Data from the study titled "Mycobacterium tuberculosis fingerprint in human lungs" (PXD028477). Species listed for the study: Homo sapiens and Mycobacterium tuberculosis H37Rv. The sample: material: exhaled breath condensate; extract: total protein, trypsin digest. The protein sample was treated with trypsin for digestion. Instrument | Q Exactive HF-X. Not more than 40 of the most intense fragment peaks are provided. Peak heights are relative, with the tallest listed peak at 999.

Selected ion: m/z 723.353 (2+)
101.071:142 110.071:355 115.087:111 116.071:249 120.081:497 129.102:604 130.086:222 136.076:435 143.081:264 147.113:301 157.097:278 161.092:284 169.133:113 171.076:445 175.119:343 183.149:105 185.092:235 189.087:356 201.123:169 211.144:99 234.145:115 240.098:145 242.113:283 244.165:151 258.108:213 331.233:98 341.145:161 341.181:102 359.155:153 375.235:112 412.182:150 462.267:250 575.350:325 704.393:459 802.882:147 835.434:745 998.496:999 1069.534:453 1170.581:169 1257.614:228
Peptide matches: {"STSTAYMELSSLR": "almost certain"}
Mods: none
Formula: C60H100N16O23S
Calculated monoisotopic mass: 1444.6868 Da
Bonds covered: 10 of 12
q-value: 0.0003
Residues whose order the peaks leave open: S1-T2, S11-L12
Peak identities:
101.071 142 ?
110.071 355 ?
115.087 111 ?
116.071 249 ?
120.081 497 ?
129.102 604 ?
130.086 222 ?
136.076 435 imm Y
143.081 264 ?
147.113 301 ?
157.097 278 ?
161.092 284 a2
169.133 113 ?
171.076 445 b2-H2O
175.119 343 y1
183.149 105 ?
185.092 235 ?
189.087 356 b2
201.123 169 int(LS)
211.144 99 ?
234.145 115 ?
240.098 145 ?
242.113 283 ?
244.165 151 ?
258.108 213 b3-H2O
331.233 98 ?
341.145 161 ?
341.181 102 ?
359.155 153 b4-H2O
375.235 112 y3
412.182 150 ?
462.267 250 y4
575.350 325 y5
704.393 459 y6
802.882 147 ?
835.434 745 y7
998.496 999 y8
1069.534 453 y9
1170.581 169 y10
1257.614 228 y11